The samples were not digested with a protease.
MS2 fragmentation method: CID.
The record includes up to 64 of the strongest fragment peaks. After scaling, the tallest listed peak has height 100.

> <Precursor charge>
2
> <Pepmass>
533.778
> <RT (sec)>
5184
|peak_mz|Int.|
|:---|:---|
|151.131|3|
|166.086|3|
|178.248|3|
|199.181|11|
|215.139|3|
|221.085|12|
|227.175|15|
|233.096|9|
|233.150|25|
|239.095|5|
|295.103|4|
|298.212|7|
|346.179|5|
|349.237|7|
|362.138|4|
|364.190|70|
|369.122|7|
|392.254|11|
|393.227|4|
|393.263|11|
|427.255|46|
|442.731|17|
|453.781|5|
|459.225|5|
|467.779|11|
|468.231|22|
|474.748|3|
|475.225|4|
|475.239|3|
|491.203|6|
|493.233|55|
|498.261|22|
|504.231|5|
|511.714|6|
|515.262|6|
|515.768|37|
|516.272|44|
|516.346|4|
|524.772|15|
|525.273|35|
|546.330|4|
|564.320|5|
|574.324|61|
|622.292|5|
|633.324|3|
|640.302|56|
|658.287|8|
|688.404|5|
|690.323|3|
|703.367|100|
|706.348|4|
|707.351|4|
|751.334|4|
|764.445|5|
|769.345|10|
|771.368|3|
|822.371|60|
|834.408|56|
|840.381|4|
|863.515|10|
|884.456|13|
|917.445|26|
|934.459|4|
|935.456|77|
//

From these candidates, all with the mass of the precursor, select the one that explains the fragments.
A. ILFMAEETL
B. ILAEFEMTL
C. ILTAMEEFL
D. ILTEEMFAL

Pick B, ILAEFEMTL. Totals of matched b and y ions: 5 for A, 13 for B, 3 for C and 3 for D.

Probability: 99%
Matched peaks: 703.367 b6 | 935.456 b8 | 364.190 y3 | 574.324 b5 | 822.371 y7-H2O | 640.302 y5 | 834.408 b7 | 493.233 y4 | 427.255 b4 | 917.445 b8-H2O | 233.150 y2 | 227.175 b2 | 524.772 parent-H2O++ | 199.181 a2 | 769.345 y6 | 233.096 internal MT | 298.212 b3 | 622.292 y5-H2O | 346.179 y3-H2O | 751.334 y6-H2O | 840.381 y7 | 475.225 y4-H2O | 362.138 internal EMT | 546.330 a5 | 215.139 y2-H2O